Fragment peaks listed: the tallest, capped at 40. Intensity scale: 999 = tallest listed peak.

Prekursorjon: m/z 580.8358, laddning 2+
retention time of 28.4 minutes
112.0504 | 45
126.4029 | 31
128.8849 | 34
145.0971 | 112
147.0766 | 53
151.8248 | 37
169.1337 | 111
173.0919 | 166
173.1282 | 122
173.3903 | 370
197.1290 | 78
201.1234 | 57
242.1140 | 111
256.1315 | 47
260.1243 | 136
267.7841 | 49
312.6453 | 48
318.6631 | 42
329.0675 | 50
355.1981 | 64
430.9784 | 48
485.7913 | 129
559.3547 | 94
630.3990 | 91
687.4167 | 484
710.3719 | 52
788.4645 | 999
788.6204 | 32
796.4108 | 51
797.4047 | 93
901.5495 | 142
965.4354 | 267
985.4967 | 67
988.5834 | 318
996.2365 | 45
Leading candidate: TASITGASLALR
Confidence: confident, 99%
Mods: none | Formula: C49H89N15O17 | Intensity explained: 65% | Bonds covered: 6 of 11 | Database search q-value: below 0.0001 | From protein: Ribonuclease PH (rph, A0A0D8FXU6) | Precursor neutral mass: 1159.657 Da
Labelled peaks:
145.0971	a2
173.0919	b2
173.1282	internal SI-CO
201.1234	internal SI
242.1140	b3-H2O
260.1243	b3
355.1981	b4-H2O
485.7913	y10-H2O(2+)
559.3547	y5
630.3990	y6
687.4167	y7
788.4645	y8
901.5495	y9
988.5834	y10

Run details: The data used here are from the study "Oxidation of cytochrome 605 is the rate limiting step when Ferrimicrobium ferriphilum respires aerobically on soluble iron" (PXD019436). The sample was obtained from Ferrimicrobium acidiphilum DSM 19497. Sample conditions: run type: fraction series; strain: DSM 19497; material: cells; fraction: basic reverse phase fraction 01. The sample was digested using trypsin. For these measurements the instrument was Orbitrap Fusion and fragmentation was done by HCD.